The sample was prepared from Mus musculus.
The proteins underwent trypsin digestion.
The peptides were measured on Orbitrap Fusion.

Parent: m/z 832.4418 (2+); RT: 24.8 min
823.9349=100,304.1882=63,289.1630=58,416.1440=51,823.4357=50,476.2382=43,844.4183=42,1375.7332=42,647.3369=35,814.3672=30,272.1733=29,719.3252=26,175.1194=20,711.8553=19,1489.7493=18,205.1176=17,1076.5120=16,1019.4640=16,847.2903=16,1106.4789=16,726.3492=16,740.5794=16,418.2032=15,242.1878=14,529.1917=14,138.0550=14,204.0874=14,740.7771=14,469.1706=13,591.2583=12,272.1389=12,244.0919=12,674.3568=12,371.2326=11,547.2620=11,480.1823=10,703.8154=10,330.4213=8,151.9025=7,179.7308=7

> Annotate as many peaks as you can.
175.1194 y1, 242.1878 b2, 244.0919 int EN, 272.1389 y2-NH3, 289.1630 y2, 371.2326 b3, 418.2032 y3, 547.2620 y4, 647.3369 y10++, 711.8553 y11++, 823.4357 p-H2O++, 823.9349 p-NH3++, 1076.5120 y8-NH3, 1375.7332 b11, 1489.7493 b12

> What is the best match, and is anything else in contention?
LKETVYNLREENR (high)

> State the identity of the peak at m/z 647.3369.
The ion y10++ accounts for m/z 647.3369: the last 10 residues (TVYNLREENR), charge 2+.

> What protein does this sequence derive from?
Golgi integral membrane protein 4 (Golim4, Q8BXA1), residues 171 to 183.

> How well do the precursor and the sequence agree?
The mass error is +0.1 ppm, as the calculated m/z is 832.4417.

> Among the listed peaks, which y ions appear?
y1, y2, y3, y4, y10 and y11.